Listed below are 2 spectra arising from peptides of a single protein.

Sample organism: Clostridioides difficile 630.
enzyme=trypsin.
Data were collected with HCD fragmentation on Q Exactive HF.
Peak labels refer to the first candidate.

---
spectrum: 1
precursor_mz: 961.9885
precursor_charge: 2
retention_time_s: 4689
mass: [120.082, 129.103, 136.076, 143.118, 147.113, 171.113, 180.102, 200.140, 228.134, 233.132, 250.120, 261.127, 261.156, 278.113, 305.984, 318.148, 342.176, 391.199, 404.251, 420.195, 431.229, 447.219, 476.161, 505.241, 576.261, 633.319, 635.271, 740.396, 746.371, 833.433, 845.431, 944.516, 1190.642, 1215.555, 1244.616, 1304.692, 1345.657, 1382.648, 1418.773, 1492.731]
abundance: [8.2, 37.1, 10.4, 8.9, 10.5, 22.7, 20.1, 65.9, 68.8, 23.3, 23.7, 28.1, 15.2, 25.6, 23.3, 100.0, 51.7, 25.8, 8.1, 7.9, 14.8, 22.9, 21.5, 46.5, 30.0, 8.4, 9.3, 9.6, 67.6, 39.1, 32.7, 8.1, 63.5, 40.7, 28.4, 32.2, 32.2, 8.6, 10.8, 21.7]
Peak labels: {"imm(F)": 120.08, "y1-H2O": 129.10, "a2": 143.12, "y1": 147.11, "b2": 171.11, "y2": 261.16, "b3": 318.15, "b4": 431.23, "y4": 447.22, "y5": 576.26, "y7": 746.37, "y8": 845.43, "y9": 944.52, "y12": 1244.62, "y13": 1345.66, "y14": 1492.73}
Interpretation: GIM[+15.9949]IFTGDQVVGIEGENK 0.90

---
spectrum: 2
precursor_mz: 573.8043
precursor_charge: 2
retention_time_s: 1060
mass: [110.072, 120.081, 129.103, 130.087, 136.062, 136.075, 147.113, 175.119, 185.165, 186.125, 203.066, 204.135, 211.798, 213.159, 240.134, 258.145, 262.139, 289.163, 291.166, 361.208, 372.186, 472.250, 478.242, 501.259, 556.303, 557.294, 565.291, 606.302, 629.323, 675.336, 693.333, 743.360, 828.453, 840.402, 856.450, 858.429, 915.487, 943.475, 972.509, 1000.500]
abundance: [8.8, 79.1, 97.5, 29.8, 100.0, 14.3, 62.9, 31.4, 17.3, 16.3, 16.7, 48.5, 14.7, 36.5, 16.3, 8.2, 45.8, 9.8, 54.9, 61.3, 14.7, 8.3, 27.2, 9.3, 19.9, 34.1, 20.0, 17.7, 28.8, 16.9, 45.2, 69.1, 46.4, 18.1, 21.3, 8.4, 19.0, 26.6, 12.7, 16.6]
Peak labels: {"y1-H2O": 129.10, "y1-NH3": 130.09, "y1": 147.11, "y2-H2O": 186.13, "y2": 204.14, "int ISG-H2O": 240.13, "int ISG": 258.15, "y3": 291.17, "b6^2": 372.19, "b8^2": 472.25, "b4": 501.26, "precursor-NH3^2": 565.29, "b5": 629.32, "b6": 743.36, "a7": 828.45, "b7": 856.45, "a8": 915.49, "b8": 943.48, "y9-H2O": 972.51, "b9": 1000.50}
Interpretation: RIC[+57.0215]AQNISGK 0.99

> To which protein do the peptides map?
Coenzyme A disulfide reductase (CoA-disulfide reductase) (CoADR) (CD630_17970, Q187A7).

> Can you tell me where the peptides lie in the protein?
GIMIFTGDQVVGIEGENK (205-222), RICAQNISGK (308-317).

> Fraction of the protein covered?
The peptides include 28 of the 543 residues of the protein (5%).